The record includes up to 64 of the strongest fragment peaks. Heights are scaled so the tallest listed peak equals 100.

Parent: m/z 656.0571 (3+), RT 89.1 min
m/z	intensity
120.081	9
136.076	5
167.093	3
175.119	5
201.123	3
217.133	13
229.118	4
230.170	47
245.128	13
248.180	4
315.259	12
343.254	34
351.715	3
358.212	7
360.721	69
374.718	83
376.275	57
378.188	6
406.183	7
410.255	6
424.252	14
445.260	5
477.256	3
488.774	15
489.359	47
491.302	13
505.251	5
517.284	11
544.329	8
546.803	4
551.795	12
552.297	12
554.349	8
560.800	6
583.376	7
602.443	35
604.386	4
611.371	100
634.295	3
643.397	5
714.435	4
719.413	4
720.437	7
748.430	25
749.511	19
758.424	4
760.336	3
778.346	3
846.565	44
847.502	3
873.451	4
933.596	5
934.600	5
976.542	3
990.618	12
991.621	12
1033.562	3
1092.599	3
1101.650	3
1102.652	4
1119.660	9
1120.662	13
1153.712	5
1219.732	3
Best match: (+229.16)-LPGGGHVEGSPFLLK(+229.16) [99%]
PTMs: a TMT 6/10/11-plex tag on the N-terminus and a TMT 6/10/11-plex tag on K15 | Molecular formula: C86[13C]8H150N20[15N]2O23 | Calculated monoisotopic mass: 1965.1453 Da | Cleavages seen: 12 of 14 | Measured neutral mass: 1965.149 Da | Residues whose order the peaks leave open: P2-G4
Peak labels:
imm. F	120.081
VE-CO internal	201.123
PF-CO internal	217.133
VE internal	229.118
tag ion	230.170
PF internal	245.128
a1	315.259
b1	343.254
PFL internal	358.212
b6++	374.718
y1	376.275
PGGGH internal	406.183
b7++	424.252
b8++	488.774
y2	489.359
PGGGHV internal	505.251
b9++	517.284
b10-H2O++	551.795
b10-H2O++ M+1	552.297
b4	554.349
b10++	560.800
a5	583.376
y3	602.443
b5	611.371
a6	720.437
b6	748.430
y4	749.511
y5	846.565
b7	847.502
y6	933.596
y6 M+1	934.600
b8	976.542
y7	990.618
y7 M+1	991.621
b9	1033.562
y8-H2O	1101.650
y8-H2O M+1	1102.652
y8	1119.660
y8 M+1	1120.662

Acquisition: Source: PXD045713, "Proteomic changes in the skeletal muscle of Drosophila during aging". Sample origin: Drosophila melanogaster. Conditions of this sample: run type: fraction series; strain: w1118; material: thorax (skeletal muscle), male; mixed conditions: age 1 week and 8 weeks; fraction: 7. The peptides result from digestion with trypsin. Which instrument and fragmentation? Orbitrap Fusion and HCD.